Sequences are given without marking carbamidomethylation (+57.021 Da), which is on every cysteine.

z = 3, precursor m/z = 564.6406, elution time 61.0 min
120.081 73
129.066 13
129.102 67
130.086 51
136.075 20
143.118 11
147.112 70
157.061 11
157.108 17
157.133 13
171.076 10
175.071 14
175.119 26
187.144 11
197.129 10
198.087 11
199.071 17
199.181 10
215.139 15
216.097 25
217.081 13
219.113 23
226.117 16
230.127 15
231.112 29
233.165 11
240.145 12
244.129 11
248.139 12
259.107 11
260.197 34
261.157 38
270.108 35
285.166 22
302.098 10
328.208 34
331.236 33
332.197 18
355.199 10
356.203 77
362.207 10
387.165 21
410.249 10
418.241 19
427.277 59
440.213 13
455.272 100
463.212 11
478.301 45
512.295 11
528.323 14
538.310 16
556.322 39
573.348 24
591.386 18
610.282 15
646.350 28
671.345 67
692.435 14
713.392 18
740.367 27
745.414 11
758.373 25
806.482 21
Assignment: RQAVTN(+0.98)SQNTLFAIK (99%)
Theoretical neutral mass: 1690.9002 Da
Backbone bonds with an ion: 13 of 14
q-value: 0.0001
Species: Proteus mirabilis
Order taken from the database: R1-Q2
Identified fragments: 147.112: y1; 260.197: y2; 331.236: y3; 478.301: y4; 591.386: y5; 692.435: y6; 806.482: y7; 285.166: b2; 356.203: b3; 455.272: b4; 556.322: b5; 671.345: b6; 758.373: b7; 129.102: y1-H2O; 130.086: y1-NH3; 538.310: b5-H2O; 740.367: b7-H2O; 328.208: a3; 427.277: a4; 528.323: a5; 187.144: internal TL-CO; 197.129: internal TL-H2O; 198.087: internal SQ-H2O; 199.071: internal TN(+0.98)-H2O; 215.139: internal TL; 216.097: internal SQ; 217.081: internal TN(+0.98); 219.113: internal FA; 332.197: internal LFA; 362.207: internal TLF; 120.081: imm F

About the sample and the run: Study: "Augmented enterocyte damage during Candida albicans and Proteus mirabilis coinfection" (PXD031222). Species listed for the study: Candida albicans and Proteus mirabilis HI4320. Recorded for this sample: strain: HI4320; medium: KBM cell culture medium; treatment: none (unconditioned medium); time: 5 h. The proteins had been digested by trypsin. Instrument = Q Exactive HF.